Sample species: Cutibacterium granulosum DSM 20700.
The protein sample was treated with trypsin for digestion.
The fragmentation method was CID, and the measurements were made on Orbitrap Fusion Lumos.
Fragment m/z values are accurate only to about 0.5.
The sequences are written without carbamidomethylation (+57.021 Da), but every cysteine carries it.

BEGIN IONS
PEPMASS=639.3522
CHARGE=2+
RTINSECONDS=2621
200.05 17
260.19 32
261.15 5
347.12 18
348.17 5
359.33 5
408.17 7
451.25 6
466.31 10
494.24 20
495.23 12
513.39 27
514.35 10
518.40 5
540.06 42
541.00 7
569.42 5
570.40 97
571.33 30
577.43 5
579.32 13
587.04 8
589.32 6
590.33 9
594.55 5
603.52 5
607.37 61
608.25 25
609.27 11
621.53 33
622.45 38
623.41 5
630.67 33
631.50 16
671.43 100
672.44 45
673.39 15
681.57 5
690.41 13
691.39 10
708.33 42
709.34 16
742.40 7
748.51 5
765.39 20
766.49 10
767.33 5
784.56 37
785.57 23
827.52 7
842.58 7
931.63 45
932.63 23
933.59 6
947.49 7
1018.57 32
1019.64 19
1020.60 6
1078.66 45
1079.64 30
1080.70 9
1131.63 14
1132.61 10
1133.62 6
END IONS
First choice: AQM[Oxidation]FITGPGVIK
ID confidence: secure
Modified residues: oxidation on M3; Elemental formula: C58H96N14O16S; Precursor mass error: +3.8 ppm; Intensity explained: 78%; Backbone bonds with an ion: 9 of 11; Source protein: Methylmalonyl-CoA carboxyltransferase (H641_04588, U1EZ43); Protein positions: 199-210
Annotated peaks: 200.05 b2, 260.19 y2, 347.12 b3, 359.33 y3, 466.31 y9^2+ or a4, 494.24 b4, 513.39 y5, 514.35 y5 13C, 540.06 y10^2+, 570.40 y6, 571.33 y6 13C, 579.32 a5, 589.32 b5-H2O, 590.33 b5-NH3, 607.37 b5, 608.25 b5 13C, 630.67 prec-H2O^2+, 671.43 y7, 672.44 y7 13C, 690.41 b6-H2O, 708.33 b6, 709.34 b6 13C, 748.51 b7-NH3, 765.39 b7, 784.56 y8, 785.57 y8 13C, 931.63 y9, 932.63 y9 13C, 1018.57 b10, 1019.64 b10 13C, 1078.66 y10, 1079.64 y10 13C, 1131.63 b11, 1132.61 b11 13C